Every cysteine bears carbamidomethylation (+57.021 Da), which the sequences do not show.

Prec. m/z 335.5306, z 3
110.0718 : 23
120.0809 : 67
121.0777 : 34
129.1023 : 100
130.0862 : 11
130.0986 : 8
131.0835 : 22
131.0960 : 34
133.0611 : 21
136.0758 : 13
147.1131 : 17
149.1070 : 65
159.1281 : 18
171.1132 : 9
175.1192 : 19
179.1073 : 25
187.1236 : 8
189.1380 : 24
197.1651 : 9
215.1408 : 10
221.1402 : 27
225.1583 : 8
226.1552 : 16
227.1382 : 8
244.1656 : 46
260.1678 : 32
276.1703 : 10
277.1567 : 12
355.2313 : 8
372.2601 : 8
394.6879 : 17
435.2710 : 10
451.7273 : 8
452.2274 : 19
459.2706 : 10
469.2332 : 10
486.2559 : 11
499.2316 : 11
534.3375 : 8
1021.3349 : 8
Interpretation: KLEDFKPK, 0.99
PTMs: none | Molecular formula: C47H77N11O13 | Calculated monoisotopic mass: 1003.5702 Da | Error: -0.3 ppm | Backbone bonds with an ion: 4 of 7 | Residues the ladder does not order: K1-D4
Assignments: y1 at 147.1131; y2 at 244.1656; y3 at 372.2601; y4²⁺ at 260.1678; b4 at 486.2559; y1-H2O at 129.1023; y1-NH3 at 130.0862; y2-H2O at 226.1552; y2-NH3 at 227.1382; y3-NH3 at 355.2313; b2-NH3 at 225.1583; b4-NH3 at 469.2332; imm. F at 120.0809

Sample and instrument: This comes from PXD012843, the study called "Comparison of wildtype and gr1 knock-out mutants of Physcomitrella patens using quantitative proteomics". Sample from Physcomitrium patens. Experimental condition: material: protonema; treatment: high light; time: 1 h; mixed genotypes: wild type background (plastid roGFP2 sensor line) and gr1 knockout. enzyme=trypsin. The instrument was Q Exactive, and the fragmentation method was HCD.